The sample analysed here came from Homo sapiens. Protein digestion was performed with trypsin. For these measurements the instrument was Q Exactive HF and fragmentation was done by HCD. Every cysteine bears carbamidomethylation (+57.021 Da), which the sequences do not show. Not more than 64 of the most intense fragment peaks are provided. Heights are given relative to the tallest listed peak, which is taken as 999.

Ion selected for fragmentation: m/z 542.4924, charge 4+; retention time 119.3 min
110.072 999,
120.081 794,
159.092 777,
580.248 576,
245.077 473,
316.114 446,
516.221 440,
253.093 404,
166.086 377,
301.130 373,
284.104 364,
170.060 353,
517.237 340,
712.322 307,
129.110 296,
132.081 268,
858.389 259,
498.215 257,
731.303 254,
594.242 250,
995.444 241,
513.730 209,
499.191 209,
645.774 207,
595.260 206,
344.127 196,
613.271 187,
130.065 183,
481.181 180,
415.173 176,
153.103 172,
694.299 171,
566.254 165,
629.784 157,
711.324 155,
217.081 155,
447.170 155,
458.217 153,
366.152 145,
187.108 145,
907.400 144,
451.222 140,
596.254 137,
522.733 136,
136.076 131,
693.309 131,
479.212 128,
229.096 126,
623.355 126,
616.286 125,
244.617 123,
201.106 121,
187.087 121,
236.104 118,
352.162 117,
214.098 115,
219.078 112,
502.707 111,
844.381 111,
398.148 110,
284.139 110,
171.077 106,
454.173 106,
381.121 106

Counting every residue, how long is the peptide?
18 residues long.

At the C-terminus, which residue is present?
F, that is, phenylalanine.

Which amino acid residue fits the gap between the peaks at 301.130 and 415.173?
Subtraction gives 114.043, which matches the residue mass of asparagine (N) (114.043).

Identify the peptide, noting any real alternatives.
WNNTPMDEALHFGHHDVF
Conf.: secure
Could also be: -

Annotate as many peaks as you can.
- 166.086: y1
- 517.237: y4
- 711.324: y6
- 858.389: y7
- 995.444: y8
- 712.322: y12^2+
- 301.130: b2
- 415.173: b3
- 516.221: b4
- 613.271: b5
- 693.309: y6-H2O
- 284.104: b2-NH3
- 398.148: b3-NH3
- 498.215: b4-H2O
- 499.191: b4-NH3
- 595.260: b5-H2O
- 596.254: b5-NH3
- 217.081: internal-DE-CO
- 245.077: internal-DE
- 253.093: internal-HD
- 316.114: internal-DEA
- 344.127: internal-PMD
- 352.162: internal-HDV
- 447.170: internal-GHHD
- 479.212: internal-HFGH
- 110.072: imm(H)
- 120.081: imm(F)
- 159.092: imm(W)